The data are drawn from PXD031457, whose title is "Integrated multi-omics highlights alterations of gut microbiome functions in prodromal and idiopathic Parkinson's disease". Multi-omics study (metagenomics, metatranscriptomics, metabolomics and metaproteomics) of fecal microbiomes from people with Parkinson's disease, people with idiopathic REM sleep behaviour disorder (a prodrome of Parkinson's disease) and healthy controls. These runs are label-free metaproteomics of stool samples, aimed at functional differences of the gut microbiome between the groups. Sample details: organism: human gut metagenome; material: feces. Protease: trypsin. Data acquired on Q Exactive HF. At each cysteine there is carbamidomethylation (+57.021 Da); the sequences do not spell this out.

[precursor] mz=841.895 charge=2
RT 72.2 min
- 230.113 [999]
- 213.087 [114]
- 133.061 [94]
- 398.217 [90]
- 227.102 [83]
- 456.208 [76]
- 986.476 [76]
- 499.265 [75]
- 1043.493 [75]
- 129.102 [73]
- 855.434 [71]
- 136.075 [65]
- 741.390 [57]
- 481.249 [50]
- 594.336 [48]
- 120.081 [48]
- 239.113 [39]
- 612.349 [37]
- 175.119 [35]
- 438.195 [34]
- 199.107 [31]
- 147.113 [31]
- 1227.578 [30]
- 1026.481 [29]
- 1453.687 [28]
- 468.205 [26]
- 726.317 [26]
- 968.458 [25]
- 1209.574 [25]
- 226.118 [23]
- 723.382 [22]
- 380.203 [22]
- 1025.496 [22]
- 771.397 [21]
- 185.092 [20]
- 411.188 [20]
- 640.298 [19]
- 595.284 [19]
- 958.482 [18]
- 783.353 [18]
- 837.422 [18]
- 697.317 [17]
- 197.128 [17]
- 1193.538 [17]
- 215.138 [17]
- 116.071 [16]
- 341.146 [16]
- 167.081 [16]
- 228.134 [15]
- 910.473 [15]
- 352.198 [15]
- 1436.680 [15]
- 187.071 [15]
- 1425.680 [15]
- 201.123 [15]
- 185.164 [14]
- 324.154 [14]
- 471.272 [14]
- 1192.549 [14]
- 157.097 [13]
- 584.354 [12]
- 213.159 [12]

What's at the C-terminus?
Asparagine (N)

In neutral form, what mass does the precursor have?
M = (m/z − 1.00728) × 2 = 1681.775 Da.

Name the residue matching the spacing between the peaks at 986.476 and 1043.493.
The gap is 57.017, which matches glycine (G), residue mass 57.021.

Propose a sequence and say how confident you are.
FLHTLENMGPSPEPN
Conf.: 99%

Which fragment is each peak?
[(120.081, "Imm-F"), (133.061, "y1"), (157.097, "internal PS-28"), (167.081, "internal PS-18"), (185.092, "internal PS"), (197.128, "internal TL-18"), (199.107, "internal PE-28"), (213.087, "y2-17"), (215.138, "internal TL"), (227.102, "internal PE"), (230.113, "y2"), (239.113, "internal HT"), (324.154, "internal PEP"), (341.146, "y3-18"), (352.198, "internal LHT"), (398.217, "b3"), (411.188, "internal PSPE"), (438.195, "y4-18"), (456.208, "y4"), (471.272, "a4"), (499.265, "b4"), (584.354, "a5"), (594.336, "b5-18"), (612.349, "b5"), (640.298, "y6"), (697.317, "y7"), (723.382, "b6-18"), (741.390, "b6"), (837.422, "b7-18"), (855.434, "b7"), (958.482, "a8"), (968.458, "b8-18"), (986.476, "b8"), (1043.493, "b9"), (1209.574, "b11-18"), (1227.578, "b11"), (1425.680, "a13"), (1453.687, "b13")]

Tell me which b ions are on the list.
b3, b4, b5, b6, b7, b8, b9, b11 and b13.

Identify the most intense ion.
Assignment for m/z 230.113: y2, i.e. the last 2 residues (PN), charge 1+.

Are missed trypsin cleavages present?
None present.

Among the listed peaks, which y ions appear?
y1, y2, y4, y6 and y7.